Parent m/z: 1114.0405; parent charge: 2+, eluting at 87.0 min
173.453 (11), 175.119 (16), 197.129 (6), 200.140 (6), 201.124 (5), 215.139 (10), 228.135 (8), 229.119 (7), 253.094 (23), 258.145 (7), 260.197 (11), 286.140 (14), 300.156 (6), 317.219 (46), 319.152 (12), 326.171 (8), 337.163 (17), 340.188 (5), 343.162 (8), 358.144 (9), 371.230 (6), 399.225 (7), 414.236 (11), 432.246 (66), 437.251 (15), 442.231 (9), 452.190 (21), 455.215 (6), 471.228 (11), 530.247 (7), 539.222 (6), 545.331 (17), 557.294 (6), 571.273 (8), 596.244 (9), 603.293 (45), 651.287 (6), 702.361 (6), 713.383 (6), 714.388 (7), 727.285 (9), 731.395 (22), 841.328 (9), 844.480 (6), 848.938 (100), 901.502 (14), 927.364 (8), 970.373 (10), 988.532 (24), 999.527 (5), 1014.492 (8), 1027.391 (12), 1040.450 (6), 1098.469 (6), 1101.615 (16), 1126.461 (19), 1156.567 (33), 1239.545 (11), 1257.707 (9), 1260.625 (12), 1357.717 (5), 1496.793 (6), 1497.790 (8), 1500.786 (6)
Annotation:
432.246: y4
317.219: y3
988.532: y10
253.094: int. HD
731.395: y7
452.190: b4
1126.461: b11
545.331: y5
337.163: b3
1101.615: y11
901.502: y9
286.140: int. EGV
1027.391: b10
319.152: b3-H2O
414.236: y4-H2O
1239.545: b12
260.197: y2
970.373: b9
1257.707: y13
727.285: b7
596.244: b6
841.328: b8
228.135: int. GLG
1014.492: y20^2
399.225: int. EGVI
229.119: int. IN(deam)
258.145: int. ISG
1098.469: a11
844.480: y8
713.383: y7-H2O
539.222: b5
1500.786: y15
371.230: int. ISGL
300.156: int. LGE
201.124: int. IS
Candidate peptides:
#1 AQHDSGMNEGVISGLGEIN(deam)GLK: 60%
#2 AQHDSGMNEGVISGIGEIN(deam)GLK: 25%
#3 AQHDSGMNEGVISGIGELN(deam)GIK: 10%
Mass alone cannot separate the I and L versions.
Measured neutral mass: 2226.066 Da

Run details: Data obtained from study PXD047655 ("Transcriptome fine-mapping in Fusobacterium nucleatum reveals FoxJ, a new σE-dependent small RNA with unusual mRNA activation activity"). Species: Fusobacterium nucleatum subsp. nucleatum ATCC 23726. Proteolytic enzyme: trypsin. Tandem mass spectra were obtained on Orbitrap Fusion by means of HCD fragmentation.